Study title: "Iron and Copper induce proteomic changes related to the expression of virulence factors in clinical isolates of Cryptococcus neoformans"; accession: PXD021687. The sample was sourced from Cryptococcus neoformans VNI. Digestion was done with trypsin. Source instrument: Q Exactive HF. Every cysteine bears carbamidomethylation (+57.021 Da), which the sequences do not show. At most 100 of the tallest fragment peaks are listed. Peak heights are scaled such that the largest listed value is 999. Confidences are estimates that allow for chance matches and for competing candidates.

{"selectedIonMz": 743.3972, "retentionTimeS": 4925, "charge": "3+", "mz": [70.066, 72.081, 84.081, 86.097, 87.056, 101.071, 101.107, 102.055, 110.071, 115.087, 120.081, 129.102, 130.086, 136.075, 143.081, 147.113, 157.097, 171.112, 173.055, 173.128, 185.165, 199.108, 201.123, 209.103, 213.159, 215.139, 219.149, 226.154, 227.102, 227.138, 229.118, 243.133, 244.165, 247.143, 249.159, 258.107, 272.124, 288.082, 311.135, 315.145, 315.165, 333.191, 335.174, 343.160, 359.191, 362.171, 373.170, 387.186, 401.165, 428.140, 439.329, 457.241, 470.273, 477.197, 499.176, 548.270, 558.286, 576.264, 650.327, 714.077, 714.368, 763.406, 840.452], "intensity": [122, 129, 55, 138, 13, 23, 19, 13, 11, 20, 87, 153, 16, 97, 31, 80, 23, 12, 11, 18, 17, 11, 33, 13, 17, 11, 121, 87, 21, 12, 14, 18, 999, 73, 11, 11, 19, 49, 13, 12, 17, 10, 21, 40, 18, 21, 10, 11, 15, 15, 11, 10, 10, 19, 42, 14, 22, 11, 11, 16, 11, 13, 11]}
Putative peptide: GVN[+0.9840]AVAHLASPFYVTNVKDPK
Estimated confidence: probable
Not ruled out: none
Formula: C102H158N26O30 | Theoretical neutral mass: 2227.1637 Da | Matched intensity: 75% | Cleavages seen: 9 of 20 | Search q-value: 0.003 | Source protein: D-lactaldehyde dehydrogenase (CNAG_02182, J9VN11) | Residues: 77-97 | Residues the ladder does not order: G1-V2, V5-H7, A9-V14, T15-K18
Assignments: 70.066 = imm(P); 72.081 = imm(V); 84.081 = imm(K-NH3); 86.097 = imm(L/I); 87.056 = imm(N); 101.107 = imm(K); 110.071 = imm(H); 120.081 = imm(F); 129.102 = a2; 130.086 = y1-NH3; 136.075 = imm(Y); 147.113 = y1; 157.097 = b2; 171.112 = internal-AV; 173.128 = internal-VT-CO; 201.123 = internal-VT; 209.103 = internal-AH; 226.154 = y2-H2O; 227.138 = y2-NH3; 244.165 = y2; 272.124 = b3; 315.165 = a4; 343.160 = b4; 359.191 = y3; 457.241 = internal-NVKD; 650.327 = b7; 714.368 = b14²⁺; 763.406 = b8